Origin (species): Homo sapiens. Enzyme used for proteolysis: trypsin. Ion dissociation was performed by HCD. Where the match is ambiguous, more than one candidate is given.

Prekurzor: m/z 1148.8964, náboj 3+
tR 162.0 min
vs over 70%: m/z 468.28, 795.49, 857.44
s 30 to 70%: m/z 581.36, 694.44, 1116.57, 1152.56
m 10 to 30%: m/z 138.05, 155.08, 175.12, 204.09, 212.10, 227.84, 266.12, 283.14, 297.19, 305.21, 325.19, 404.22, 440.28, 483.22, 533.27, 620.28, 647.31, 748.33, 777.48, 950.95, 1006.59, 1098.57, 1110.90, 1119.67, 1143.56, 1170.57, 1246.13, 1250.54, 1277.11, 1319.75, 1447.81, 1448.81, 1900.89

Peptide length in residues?
The peptide is 28 residues long.

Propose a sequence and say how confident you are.
[TMTpro]-YILTPGGLAEQPGQAEHQPES[Phospho]PLNETQR (99%)

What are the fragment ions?
155.08 = PG internal, 175.12 = y1, 212.10 = PGG internal, 266.12 = HQ internal, 283.14 = QPG internal, 305.21 = tag ion, 325.19 = PLN internal, 404.22 = y3, 440.28 = a1, 468.28 = b1, 483.22 = PGQAE internal, 533.27 = y4, 581.36 = b2, 620.28 = PGQAEH internal, 647.31 = y5, 694.44 = b3, 777.48 = b4-H2O, 795.49 = b4, 857.44 = y7, 1006.59 = b7, 1119.67 = b8, 1152.56 = y10-H3PO4, 1250.54 = y10, 1319.75 = b10, 1447.81 = b11, 1448.81 = b11 M+1

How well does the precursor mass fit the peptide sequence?
Calculated m/z: 1148.8967; error: -0.3 ppm.

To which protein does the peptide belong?
Tyrosine-protein kinase receptor TYRO3 (TYRO3, Q06418), residues 849 to 876.